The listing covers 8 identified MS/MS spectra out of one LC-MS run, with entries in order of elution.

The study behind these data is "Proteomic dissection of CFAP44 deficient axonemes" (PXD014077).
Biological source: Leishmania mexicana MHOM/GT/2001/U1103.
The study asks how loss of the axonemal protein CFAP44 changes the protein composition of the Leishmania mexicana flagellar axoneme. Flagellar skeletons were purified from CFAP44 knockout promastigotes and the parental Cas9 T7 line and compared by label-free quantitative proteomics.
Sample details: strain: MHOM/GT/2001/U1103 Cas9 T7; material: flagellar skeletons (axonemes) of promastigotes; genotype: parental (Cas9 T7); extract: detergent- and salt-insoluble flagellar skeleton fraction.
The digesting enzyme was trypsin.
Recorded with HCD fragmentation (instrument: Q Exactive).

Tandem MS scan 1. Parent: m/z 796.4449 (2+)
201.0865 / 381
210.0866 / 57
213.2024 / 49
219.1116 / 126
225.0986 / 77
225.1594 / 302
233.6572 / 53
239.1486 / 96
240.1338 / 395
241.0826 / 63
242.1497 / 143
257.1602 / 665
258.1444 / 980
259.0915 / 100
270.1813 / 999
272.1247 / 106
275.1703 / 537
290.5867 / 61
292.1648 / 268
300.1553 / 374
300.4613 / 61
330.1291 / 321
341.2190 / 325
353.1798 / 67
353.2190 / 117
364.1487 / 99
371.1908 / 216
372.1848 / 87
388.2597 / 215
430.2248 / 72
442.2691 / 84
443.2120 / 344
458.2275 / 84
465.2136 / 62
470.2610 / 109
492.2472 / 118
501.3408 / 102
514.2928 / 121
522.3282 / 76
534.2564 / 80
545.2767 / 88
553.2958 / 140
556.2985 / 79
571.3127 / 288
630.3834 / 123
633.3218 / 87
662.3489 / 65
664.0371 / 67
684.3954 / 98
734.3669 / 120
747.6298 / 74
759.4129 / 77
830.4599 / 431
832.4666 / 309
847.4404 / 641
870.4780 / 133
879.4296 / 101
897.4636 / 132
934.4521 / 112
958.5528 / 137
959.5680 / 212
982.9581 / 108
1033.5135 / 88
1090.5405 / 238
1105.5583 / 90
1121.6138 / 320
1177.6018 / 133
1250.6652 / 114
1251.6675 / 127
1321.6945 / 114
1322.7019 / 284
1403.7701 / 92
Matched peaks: y2 +QK 275.17; y3 +I 388.26; y4 +L 501.34; y5 +E 630.38; y6 +E 759.41; y7 +A 830.46; y8 +K 958.55; y9 +Y 1121.61; y10 +E 1250.67; y11 +A 1321.69; b3 +AVV 270.18; b4 +A 341.22; b5 +E 470.26; b6 +Y 633.32; b8 +KA 832.47; b10 +EE 1090.54; y2-H2O 257.16; y2-NH3 258.14; a5 442.27; int(VAE) 300.16; int(AEE) 330.13; int(AEY) 364.15; int(AEEL) 443.21; int(KAEE) 458.23; int(AEYK) 492.25; y10 isotope 1251.67; y11 isotope 1322.70
Leading candidate: AVVAEYKAEELIQK with an M+1 precursor
Probability: 0.99
Modified residues: none; Explained intensity: 56%; Bond coverage: 10 of 13

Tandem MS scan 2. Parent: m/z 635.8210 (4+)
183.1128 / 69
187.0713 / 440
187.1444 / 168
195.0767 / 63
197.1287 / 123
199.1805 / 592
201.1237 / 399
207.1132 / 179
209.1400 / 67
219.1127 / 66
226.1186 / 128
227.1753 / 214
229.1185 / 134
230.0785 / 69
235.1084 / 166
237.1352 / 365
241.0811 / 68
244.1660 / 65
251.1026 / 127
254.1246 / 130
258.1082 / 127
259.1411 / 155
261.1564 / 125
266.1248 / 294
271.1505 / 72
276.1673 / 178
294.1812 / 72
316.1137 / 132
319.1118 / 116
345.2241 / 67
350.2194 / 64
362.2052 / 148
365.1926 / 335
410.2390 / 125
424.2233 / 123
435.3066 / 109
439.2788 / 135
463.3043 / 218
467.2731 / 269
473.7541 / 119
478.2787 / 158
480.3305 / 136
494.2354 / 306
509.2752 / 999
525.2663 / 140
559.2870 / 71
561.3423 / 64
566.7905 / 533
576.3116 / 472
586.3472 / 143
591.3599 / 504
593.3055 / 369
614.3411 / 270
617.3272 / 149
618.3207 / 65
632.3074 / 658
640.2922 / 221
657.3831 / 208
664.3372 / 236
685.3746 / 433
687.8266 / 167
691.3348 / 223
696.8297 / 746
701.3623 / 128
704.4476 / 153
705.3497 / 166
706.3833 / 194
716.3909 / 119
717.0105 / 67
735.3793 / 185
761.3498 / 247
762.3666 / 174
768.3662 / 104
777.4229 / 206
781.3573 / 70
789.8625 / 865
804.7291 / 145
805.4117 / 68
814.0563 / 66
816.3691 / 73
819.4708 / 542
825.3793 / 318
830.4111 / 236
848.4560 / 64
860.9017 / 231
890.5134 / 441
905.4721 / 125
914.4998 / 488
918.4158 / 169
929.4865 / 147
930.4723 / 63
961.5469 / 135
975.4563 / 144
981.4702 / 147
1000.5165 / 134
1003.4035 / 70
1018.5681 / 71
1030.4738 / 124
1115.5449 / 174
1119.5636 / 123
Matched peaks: y2 +TR 276.17; y5 +NSV 576.31; y6 +D 691.33; y7 2+ +R 424.22; y8 2+ +V 473.75; y9 2+ +A 509.28; y10 2+ +D 566.79; y11 2+ +M 632.31; y12 2+ +E 696.83; y13 2+ +E 761.35; y14 2+ +G 789.86; y15 2+ +A 825.38; y16 2+ +A 860.90; y17 2+ +D 918.42; b2 +LI 227.18; b4 +VH 463.30; b5 +Q 591.36; b6 +I 704.45; b7 +D 819.47; b7 2+ 410.24; b8 +A 890.51; b9 +A 961.55; b10 +G 1018.57; y2-NH3 259.14; y5-NH3 559.29; y7-NH3 830.41; y8-NH3 929.49; y9-NH3 1000.52; y10-NH3 1115.54; y12-H2O 2+ 687.83; y14-NH3 2+ 781.36; y15-H2O 2+ 816.37; y19-NH3 2+ 1030.47; a2 199.18; a4 435.31; int(VT-H2O) 183.11; int(DA) 187.07; int(VT) 201.12; int(VH-CO) 209.14; int(ID) 229.12; int(DN) 230.08; int(VH) 237.14; int(DAA) 258.11; int(HQ) 266.12; int(GEE) 316.11; int(IVH) 350.22; int(VHQ) 365.19; int(IVHQ) 478.28; int(HQID) 494.24
Leading candidate: LIVHQIDAAGEEMDAVRDNSVTR with an M+1 precursor
Probability: 0.99
Modified residues: none; Explained intensity: 64%; Bond coverage: 17 of 22

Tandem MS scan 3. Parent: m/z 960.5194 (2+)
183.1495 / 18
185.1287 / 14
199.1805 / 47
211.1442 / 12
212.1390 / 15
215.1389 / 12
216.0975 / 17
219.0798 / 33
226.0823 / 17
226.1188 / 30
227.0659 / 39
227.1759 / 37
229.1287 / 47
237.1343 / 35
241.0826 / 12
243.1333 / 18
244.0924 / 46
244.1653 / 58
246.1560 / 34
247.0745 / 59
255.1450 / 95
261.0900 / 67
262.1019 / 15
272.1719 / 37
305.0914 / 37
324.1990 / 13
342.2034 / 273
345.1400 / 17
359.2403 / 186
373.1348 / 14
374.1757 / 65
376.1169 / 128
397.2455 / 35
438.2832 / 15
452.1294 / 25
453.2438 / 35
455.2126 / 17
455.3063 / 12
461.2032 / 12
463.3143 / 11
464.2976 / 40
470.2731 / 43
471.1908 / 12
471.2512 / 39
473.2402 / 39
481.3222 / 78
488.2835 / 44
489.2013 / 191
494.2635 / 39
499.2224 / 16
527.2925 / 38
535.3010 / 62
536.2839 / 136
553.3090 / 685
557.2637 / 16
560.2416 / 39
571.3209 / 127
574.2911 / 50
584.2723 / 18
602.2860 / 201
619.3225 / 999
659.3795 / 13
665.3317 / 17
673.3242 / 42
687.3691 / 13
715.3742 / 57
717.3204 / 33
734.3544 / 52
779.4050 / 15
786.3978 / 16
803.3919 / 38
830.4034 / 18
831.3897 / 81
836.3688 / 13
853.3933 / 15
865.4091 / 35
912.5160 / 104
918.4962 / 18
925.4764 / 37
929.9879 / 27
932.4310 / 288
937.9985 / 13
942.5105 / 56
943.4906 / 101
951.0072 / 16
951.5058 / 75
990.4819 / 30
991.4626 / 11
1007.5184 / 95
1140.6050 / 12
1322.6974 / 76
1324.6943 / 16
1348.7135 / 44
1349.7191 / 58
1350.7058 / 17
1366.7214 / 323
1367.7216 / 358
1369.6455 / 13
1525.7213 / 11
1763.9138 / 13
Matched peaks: y2 +PR 272.17; y4 +PT 470.27; y5 +T 571.32; y8 +IVE 912.52; y12 1366.72; b4 438.28; b5 +D 553.31; b7 +PE 779.41; b9 +LD 1007.52; b12 +IVE 1348.71; y2-NH3 255.15; y4-NH3 453.24; b2-NH3 237.13; b5-H2O 535.30; b5-NH3 536.28; b9-NH3 990.48; parent-H2O 2+ 951.01; parent-NH3 2+ 951.51; int(LDI) 342.20; int(DPEL) 455.21; int(PIADP) 494.26; b12 isotope 1349.72; y12 isotope 1367.72
Leading candidate: RPIADPELDIVETPTPR with an M+1 precursor
Probability: 0.90
Modified residues: none; Explained intensity: 39%; Bond coverage: 7 of 16

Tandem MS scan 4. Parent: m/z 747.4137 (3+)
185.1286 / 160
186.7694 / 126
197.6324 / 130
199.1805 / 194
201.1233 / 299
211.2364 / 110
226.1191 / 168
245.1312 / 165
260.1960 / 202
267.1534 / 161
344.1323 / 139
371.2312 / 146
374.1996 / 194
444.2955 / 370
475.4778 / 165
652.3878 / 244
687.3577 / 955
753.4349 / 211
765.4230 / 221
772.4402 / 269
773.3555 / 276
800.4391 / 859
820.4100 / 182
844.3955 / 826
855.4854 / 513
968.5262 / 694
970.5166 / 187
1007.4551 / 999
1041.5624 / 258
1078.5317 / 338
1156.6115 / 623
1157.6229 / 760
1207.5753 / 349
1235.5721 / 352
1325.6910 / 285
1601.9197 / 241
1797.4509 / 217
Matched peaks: y4 444.30; y6 +AH 652.39; y7 +T 753.43; y9 +NT 968.53; b6 687.36; b7 +L 800.44; b11 1156.61; a7 772.44; b11 isotope 1157.62
Leading candidate: SRQPAFLLAGDLNTTAHGIVR with an M+3 precursor
Probability: 0.90
Modified residues: none; Explained intensity: 40%; Bond coverage: 7 of 20

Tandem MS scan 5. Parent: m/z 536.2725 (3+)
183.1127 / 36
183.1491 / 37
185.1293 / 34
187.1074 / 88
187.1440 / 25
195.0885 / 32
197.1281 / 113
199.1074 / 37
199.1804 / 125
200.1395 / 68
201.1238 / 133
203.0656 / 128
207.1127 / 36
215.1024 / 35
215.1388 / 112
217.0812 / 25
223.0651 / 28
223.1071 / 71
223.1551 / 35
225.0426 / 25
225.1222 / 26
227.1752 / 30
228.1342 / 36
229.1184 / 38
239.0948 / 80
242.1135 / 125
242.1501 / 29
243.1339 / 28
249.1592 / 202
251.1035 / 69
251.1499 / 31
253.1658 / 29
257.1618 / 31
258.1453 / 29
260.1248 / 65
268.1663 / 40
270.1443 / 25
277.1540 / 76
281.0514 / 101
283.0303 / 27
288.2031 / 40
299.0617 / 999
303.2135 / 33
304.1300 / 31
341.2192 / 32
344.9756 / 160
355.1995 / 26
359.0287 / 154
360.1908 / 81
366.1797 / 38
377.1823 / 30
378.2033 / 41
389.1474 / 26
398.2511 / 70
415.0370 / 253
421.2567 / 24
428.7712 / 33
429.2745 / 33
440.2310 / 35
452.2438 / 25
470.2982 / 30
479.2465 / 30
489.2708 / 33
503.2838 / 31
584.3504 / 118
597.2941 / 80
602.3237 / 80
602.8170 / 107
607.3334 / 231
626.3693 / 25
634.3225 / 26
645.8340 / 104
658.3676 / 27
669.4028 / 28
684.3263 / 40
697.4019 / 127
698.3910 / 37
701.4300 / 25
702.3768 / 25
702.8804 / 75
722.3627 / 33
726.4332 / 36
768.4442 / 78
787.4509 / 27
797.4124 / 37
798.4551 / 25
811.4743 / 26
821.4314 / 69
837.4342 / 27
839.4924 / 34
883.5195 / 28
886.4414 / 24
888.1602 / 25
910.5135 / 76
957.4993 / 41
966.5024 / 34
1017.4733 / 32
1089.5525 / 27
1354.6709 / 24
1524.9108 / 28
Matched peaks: y3 +FVR 421.26; y4 +W 607.33; y5 +D 722.36; y6 +V 821.43; y7 2+ +R 489.27; y9 2+ +PE 602.32; y10 2+ +S 645.83; y11 2+ +L 702.38; b2 +SD 203.07; y2-NH3 257.16; y8-NH3 1089.55; y11 2+ isotope 702.88
Leading candidate: SDLSPERVDWFVR with an M+1 precursor
Probability: 0.90
Modified residues: none; Explained intensity: 13%; Bond coverage: 8 of 12

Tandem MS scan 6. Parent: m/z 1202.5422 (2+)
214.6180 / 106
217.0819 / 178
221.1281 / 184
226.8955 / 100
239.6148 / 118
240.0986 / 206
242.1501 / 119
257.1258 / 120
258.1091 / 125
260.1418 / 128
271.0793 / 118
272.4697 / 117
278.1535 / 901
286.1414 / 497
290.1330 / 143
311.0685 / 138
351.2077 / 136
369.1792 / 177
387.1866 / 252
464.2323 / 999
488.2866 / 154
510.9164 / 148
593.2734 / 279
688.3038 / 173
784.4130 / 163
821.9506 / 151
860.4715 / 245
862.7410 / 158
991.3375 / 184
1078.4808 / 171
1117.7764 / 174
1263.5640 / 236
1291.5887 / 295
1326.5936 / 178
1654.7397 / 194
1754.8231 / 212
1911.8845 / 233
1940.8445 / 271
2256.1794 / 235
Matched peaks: y2 +MK 278.15; y3 +W 464.23; y4 +E 593.27; b3 +AVD 286.14; b4 +T 387.19; b12 1326.59; y2-H2O 260.14; b4-H2O 369.18; int(DT) 217.08; int(QE-H2O) 240.10; int(QQ) 257.13; int(QE) 258.11
Leading candidate: AVDTFDGFTDRTPMQQEWMK with an M+1 precursor
Probability: 0.90
Modified residues: none; Explained intensity: 46%; Bond coverage: 6 of 19

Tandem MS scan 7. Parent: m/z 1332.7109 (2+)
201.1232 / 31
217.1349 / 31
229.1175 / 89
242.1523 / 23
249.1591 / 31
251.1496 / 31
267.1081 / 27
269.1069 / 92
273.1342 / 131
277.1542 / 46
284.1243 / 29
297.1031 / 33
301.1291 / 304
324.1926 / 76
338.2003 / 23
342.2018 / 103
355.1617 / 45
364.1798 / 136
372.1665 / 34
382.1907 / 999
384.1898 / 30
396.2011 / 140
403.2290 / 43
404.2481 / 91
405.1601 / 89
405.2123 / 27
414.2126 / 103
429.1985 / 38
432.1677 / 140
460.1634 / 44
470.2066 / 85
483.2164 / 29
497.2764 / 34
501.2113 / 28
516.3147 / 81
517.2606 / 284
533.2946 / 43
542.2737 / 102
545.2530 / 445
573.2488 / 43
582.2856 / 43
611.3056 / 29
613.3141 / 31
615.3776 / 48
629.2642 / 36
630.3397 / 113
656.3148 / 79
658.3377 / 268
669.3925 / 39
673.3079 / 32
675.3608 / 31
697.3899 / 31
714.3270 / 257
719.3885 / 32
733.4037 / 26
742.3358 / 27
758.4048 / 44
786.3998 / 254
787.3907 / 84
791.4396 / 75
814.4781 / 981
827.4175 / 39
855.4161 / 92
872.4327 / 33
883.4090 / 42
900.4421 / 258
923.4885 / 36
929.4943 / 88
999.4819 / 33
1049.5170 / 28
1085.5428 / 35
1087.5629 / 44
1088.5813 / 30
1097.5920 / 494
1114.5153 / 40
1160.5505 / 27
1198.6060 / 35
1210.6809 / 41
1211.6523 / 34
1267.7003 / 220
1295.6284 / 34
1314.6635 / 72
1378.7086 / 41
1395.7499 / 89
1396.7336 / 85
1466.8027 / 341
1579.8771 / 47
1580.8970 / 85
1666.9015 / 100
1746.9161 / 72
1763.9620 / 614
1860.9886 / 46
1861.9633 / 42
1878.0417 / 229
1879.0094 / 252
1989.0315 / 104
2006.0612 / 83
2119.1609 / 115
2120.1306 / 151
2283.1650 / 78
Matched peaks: y3 +LDR 403.23; y4 +L 516.31; y5 +V 615.38; y7 +AQ 814.48; y8 +D 929.49; y10 +PA 1097.59; y11 +L 1210.68; y12 +G 1267.70; y13 +Q 1395.75; y14 +A 1466.80; y15 +I 1579.88; y16 +S 1666.90; y17 +P 1763.96; y19 +QN 2006.06; y20 +L 2119.16; b3 +LMH 382.19; b4 +Y 545.25; b5 +L 658.34; b6 +Q 786.40; b7 +N 900.44; y17-NH3 1746.92; y18-NH3 1860.99; y19-NH3 1989.03; b3-H2O 364.18; b7-NH3 883.41; b12-H2O 1378.71; a2 217.13; a4 517.26; a5 630.34; a6 758.40; int(SI) 201.12; int(LD) 229.12; int(YL-CO) 249.16; int(MH) 269.11; int(HY-CO) 273.13; int(YL) 277.15; int(PAD) 284.12; int(HY) 301.13; int(LLD) 342.20; int(PADA) 355.16; int(YLQ) 405.21; int(HYL) 414.21; int(MHY) 432.17; int(PADAQ) 483.22; int(HYLQ) 542.27; int(PADAQV) 582.29
Leading candidate: LMHYLQNPSIAQGLPADAQVLLDR with an M+1 precursor
Probability: 0.95
Modified residues: none; Explained intensity: 71%; Bond coverage: 17 of 23

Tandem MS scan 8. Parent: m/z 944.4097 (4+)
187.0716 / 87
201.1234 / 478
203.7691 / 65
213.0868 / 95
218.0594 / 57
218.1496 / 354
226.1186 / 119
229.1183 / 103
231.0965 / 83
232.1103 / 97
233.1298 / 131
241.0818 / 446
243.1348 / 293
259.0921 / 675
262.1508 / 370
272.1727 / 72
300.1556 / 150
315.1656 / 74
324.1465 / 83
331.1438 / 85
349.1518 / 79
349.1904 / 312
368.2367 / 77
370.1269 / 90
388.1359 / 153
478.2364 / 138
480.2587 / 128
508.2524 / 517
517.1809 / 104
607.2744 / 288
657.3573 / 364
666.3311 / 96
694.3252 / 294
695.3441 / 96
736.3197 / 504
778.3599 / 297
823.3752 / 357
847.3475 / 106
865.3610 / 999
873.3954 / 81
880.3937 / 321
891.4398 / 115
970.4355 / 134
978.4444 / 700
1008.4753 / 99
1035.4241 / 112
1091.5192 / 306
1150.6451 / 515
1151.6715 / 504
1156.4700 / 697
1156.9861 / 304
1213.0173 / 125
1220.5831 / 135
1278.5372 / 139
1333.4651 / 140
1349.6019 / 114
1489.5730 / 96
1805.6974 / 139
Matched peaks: y2 +AK 218.15; y3 +M 349.19; y4 +E 478.24; y5 +E 607.27; y6 +E 736.32; y7 +E 865.36; y8 +L 978.44; y9 +L 1091.52; y10 +E 1220.58; y11 +E 1349.60; b2 +DA 187.07; b3 +L 300.16; b5 +AH 508.25; b6 +W 694.33; b7 +E 823.38; b8 +G 880.39; b22 2+ 1156.47; b23 2+ +I 1213.02; b27 3+ 970.44; y2-NH3 201.12; y7-H2O 847.35; a5 480.26; a6 666.33; int(DI) 229.12; int(EE-CO) 231.10; int(EE-H2O) 241.08; int(IE) 243.13; int(EE) 259.09; int(HW) 324.15; int(EEE-H2O) 370.13; int(EEE) 388.14; int(EEEE) 517.18
Leading candidate: DALAHWEGVGDDSERDGGAEEDIEELLEEEEMAK with an M+1 precursor
Probability: 0.99
Modified residues: none; Explained intensity: 68%; Bond coverage: 17 of 33